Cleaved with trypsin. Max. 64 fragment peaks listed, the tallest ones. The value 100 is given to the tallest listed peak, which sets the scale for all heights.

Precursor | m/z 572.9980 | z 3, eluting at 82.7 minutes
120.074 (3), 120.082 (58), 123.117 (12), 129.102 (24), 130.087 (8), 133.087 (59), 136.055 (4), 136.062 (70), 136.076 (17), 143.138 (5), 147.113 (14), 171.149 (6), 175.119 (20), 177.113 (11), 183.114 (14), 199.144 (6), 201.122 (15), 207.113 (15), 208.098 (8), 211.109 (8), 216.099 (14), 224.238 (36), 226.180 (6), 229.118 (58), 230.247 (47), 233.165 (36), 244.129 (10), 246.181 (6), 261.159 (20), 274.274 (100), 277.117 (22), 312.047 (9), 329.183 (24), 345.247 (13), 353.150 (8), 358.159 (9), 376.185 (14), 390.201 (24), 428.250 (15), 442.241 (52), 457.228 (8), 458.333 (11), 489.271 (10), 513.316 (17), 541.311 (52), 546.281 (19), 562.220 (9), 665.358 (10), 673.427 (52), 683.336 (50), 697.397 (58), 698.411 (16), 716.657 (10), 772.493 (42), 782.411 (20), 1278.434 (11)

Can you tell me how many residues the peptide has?
Its length is 15 residues.

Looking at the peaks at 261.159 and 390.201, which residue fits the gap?
A difference of 129.042 is observed; it matches glutamate (E), residue mass 129.043.

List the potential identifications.
LFEVEVEVVNTLVVK - 99%

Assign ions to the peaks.
| m/z | ion |
|---|---|
| 120.082 | imm F |
| 129.102 | y1-H2O |
| 130.087 | y1-NH3 |
| 147.113 | y1 |
| 233.165 | a2 |
| 246.181 | y2 |
| 261.159 | b2 |
| 329.183 | int. NTL |
| 345.247 | y3 |
| 358.159 | int. EVE |
| 376.185 | int. FEV |
| 390.201 | b3 |
| 428.250 | int. VNTL |
| 457.228 | int. EVEV |
| 458.333 | y4 |
| 489.271 | b4 |
| 673.427 | y6 |
| 772.493 | y7 |

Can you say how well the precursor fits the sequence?
Taking 572.9976 as the calculated m/z, the error equals +0.7 ppm.